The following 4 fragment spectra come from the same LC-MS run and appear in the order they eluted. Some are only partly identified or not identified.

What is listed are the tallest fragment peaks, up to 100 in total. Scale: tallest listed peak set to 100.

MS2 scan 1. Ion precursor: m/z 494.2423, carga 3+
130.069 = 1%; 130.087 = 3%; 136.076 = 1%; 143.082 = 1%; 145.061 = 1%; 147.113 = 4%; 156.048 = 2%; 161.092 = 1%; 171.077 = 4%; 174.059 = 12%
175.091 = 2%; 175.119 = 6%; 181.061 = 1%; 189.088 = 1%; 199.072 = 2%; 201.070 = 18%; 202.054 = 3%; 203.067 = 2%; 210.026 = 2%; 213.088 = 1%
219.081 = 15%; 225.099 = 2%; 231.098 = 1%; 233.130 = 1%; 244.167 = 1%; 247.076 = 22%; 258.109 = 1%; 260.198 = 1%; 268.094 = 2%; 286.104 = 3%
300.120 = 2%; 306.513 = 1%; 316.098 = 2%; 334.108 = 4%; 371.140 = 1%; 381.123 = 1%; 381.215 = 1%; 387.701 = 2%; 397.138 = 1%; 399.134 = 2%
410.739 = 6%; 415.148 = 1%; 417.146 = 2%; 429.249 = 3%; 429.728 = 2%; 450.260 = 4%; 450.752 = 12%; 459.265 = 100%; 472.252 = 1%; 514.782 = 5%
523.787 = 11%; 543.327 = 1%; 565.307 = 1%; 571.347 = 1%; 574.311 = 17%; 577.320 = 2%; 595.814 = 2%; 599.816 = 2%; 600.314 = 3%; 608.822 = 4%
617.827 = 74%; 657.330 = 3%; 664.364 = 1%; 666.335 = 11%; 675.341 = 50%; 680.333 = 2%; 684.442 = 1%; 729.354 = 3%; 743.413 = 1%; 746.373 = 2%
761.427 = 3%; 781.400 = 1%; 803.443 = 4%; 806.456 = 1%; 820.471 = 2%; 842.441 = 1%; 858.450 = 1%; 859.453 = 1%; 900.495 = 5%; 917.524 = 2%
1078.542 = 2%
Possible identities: no confident match

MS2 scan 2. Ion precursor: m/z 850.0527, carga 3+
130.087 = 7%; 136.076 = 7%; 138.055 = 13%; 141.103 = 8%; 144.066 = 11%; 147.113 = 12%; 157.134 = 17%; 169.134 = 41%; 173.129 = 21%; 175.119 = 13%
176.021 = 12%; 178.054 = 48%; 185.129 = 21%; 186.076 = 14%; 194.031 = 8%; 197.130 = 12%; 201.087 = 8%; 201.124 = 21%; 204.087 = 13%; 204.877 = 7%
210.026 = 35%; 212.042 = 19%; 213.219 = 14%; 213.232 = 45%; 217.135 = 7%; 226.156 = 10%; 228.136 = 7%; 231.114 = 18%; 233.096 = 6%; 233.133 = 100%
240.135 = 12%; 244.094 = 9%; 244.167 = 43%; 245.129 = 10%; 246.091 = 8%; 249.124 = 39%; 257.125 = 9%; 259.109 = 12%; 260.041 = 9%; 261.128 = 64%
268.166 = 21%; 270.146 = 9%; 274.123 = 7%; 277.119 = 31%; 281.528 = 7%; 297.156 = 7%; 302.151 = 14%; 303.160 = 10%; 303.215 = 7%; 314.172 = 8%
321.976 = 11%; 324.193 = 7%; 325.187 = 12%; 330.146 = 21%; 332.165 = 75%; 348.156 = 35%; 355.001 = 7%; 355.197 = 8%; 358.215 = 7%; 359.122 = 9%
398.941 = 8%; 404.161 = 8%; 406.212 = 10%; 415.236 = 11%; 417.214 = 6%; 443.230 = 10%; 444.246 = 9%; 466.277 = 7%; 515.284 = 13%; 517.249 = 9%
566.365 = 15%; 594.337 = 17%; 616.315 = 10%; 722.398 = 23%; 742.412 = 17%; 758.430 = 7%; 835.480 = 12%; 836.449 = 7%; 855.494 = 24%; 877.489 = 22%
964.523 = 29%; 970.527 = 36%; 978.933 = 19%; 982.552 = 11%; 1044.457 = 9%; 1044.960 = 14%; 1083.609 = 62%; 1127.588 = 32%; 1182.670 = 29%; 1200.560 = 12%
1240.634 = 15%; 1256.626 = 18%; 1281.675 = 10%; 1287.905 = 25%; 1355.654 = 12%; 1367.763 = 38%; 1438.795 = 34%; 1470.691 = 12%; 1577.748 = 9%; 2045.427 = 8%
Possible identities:
1. EFAIMNEDQDDEEFLQQYRK [very strong]
Species: Homo sapiens
Annotation:
147.113 y1
303.215 y2
466.277 y3
594.337 y4
722.398 y5
835.480 y6
982.552 y7
1240.634 y9
1355.654 y10
1470.691 y11
978.933 y15++
1044.457 y16++
277.119 b2
348.156 b3
130.087 y1-NH3
259.109 b2-H2O
330.146 b3-H2O
443.230 b4-H2O
249.124 a2
136.076 immonium Y
1044.960 y16++ iso1
Apparently also in the isolation window: M[Oxidation]IAGQVLDINLAAEPK, 2+, precursor 849.96. Ions: y2 244.167, b2 261.128, b3 332.165, y4 444.246, y5 515.284, b5 517.249, b6 616.315, y7 742.412, y8 855.494, y9 970.527, y10 1083.609, y11 1182.670, y13 1367.763, y14 1438.795

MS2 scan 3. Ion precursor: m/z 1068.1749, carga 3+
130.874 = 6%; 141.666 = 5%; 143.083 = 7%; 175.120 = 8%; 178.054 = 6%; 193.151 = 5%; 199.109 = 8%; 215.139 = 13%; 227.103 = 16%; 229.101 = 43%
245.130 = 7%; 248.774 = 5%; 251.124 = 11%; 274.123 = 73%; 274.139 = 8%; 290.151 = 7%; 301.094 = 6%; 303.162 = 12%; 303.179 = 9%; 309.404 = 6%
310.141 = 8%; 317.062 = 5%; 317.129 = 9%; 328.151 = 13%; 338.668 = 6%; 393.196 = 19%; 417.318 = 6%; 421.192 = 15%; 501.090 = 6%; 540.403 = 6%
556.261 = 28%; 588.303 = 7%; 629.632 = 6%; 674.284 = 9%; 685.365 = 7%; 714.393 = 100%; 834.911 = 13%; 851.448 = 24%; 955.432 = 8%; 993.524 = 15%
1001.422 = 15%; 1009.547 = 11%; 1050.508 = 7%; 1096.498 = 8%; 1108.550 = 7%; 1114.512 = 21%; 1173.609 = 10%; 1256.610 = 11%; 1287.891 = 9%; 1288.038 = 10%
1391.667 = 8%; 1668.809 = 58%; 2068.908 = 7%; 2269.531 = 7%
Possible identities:
1. AAMFPETLDEGMQIPSTQFDAAHPTNVQR [strong]
Species: Homo sapiens
Annotation:
175.120 y1
303.179 y2
714.393 y6
851.448 y7
993.524 y9
1108.550 y10
1668.809 y15
834.911 y15++
1391.667 y25++
143.083 b2
274.123 b3
421.192 b4
393.196 a4
199.109 int. PT
215.139 int. TL
227.103 int. PE
245.130 int. FP
310.141 int. PET-H2O
317.129 int. GMQ
328.151 int. PET
556.261 int. PETLD

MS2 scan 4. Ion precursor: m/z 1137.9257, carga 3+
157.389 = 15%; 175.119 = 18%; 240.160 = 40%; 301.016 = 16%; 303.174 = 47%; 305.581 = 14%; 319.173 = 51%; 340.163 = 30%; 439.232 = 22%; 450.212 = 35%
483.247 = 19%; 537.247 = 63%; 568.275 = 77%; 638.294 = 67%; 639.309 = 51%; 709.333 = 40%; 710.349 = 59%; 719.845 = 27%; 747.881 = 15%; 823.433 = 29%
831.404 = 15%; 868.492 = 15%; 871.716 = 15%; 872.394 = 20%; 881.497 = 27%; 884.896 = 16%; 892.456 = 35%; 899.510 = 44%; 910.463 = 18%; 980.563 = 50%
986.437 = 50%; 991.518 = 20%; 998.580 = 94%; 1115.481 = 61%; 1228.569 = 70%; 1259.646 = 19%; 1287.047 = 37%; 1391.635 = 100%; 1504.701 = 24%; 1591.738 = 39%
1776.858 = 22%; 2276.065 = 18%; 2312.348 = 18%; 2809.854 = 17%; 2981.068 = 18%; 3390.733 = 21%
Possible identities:
1. RVLESKSVVPGGGAVEAALSIYLENYATSMGSR [strong]
Species: Homo sapiens
Annotation:
175.119 y1
319.173 y3
450.212 y4
537.247 y5
638.294 y6
709.333 y7
872.394 y8
986.437 y9
1115.481 y10
1228.569 y11
1391.635 y12
1504.701 y13
1591.738 y14
340.163 int. PGGGA
439.232 int. PGGGAV

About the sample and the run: Organism of origin: Homo sapiens. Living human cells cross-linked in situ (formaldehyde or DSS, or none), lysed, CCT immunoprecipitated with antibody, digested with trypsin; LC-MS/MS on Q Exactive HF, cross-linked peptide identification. The protein sample was treated with trypsin for digestion. Mass spectrometer Q Exactive HF, fragmentation HCD.